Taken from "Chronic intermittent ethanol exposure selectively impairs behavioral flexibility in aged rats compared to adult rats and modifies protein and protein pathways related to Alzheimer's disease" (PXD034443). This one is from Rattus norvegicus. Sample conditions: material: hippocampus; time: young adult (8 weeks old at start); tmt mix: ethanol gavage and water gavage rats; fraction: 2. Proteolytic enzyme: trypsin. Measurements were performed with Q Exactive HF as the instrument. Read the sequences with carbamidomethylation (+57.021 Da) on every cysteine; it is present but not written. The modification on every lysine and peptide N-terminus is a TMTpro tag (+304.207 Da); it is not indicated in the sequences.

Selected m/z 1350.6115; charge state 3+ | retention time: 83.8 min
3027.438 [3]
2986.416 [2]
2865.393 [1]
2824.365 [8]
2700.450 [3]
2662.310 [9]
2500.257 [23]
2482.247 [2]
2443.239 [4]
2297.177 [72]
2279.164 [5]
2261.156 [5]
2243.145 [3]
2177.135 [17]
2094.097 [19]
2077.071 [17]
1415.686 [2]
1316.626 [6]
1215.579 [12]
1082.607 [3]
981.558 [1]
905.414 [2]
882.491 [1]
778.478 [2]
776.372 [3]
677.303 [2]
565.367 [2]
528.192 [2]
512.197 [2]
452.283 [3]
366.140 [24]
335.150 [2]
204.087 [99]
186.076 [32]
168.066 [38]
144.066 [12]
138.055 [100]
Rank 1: FLNVTPNVEVNVECR, glycosylated (about 1956 Da of glycan, composition uncertain), 0.90
Precursor neutral mass: 4048.813 Da
Fragment matches:
138.06,HexNAc fragment
144.07,HexNAc fragment
168.07,HexNAc-2H2O
186.08,HexNAc-H2O
204.09,HexNAc
335.15,y2
366.14,HexHexNAc
452.28,b1
512.20,HexHexNAcFuc
528.19,Hex2HexNAc
565.37,b2
677.30,y5
776.37,y6
778.48,b4
905.41,y7
1215.58,y10
1316.63,y11
1415.69,y12
2094.10,Y0
2297.18,Y1
2443.24,Y1+Fuc
2500.26,Y2
2662.31,Y3
2824.37,Y4
2986.42,Y5